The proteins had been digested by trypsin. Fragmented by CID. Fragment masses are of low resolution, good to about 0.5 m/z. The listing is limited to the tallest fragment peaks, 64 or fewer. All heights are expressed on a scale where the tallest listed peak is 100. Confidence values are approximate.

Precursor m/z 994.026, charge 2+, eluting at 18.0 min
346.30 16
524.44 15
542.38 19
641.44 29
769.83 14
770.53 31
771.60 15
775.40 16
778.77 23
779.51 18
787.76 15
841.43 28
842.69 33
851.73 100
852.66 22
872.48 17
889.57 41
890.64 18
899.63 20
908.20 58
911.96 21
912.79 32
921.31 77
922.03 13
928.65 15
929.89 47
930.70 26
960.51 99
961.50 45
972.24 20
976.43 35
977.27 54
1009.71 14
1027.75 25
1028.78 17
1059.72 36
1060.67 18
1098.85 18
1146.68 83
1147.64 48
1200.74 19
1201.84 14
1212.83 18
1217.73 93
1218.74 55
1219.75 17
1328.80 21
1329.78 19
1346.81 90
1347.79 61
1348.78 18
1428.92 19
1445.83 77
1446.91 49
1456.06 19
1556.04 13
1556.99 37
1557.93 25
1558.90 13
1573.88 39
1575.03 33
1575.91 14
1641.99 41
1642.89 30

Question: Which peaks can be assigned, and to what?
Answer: {"y3": 346.30, "y7": 775.40, "y8": 889.57, "y9": 960.51, "y10": 1059.72, "y11": 1146.68, "y12": 1217.73, "y13": 1346.81, "y14": 1445.83, "y15": 1573.88, "y15^2": 787.76, "y16^2": 851.73, "y17^2": 908.20, "b5": 542.38, "b6": 641.44, "b7": 770.53, "b8": 841.43, "b9": 928.65, "b10": 1027.75, "b11": 1098.85, "b12": 1212.83, "b16": 1641.99, "b18^2": 921.31, "y8-NH3": 872.48, "y12-NH3": 1200.74, "y13-H2O": 1328.80, "b5-H2O": 524.44, "b10-H2O": 1009.71, "b7 13C": 771.60, "y8 13C": 890.64, "y9 13C": 961.50, "b10 13C": 1028.78, "y10 13C": 1060.67, "y11 13C": 1147.64, "y12-NH3 13C": 1201.84, "y12 13C": 1218.74, "y13 13C": 1347.79, "y14 13C": 1446.91, "y15 13C": 1575.03, "b16 13C": 1642.89}

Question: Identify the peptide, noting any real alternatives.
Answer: TAIKQVEASVANNEADKAK [confident]

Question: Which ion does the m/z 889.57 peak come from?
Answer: m/z 889.57 is labelled y8, which refers to the last 8 residues (NNEADKAK), charge 1+.

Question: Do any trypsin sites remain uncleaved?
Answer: Missed sites: 2, after K4 and K17.

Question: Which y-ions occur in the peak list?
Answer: y3, y7, y8, y9, y10, y11, y12, y13, y14, y15, y16 and y17.

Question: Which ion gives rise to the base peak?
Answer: The peak at m/z 851.73 is y16^2: the last 16 residues (KQVEASVANNEADKAK), charge 2+.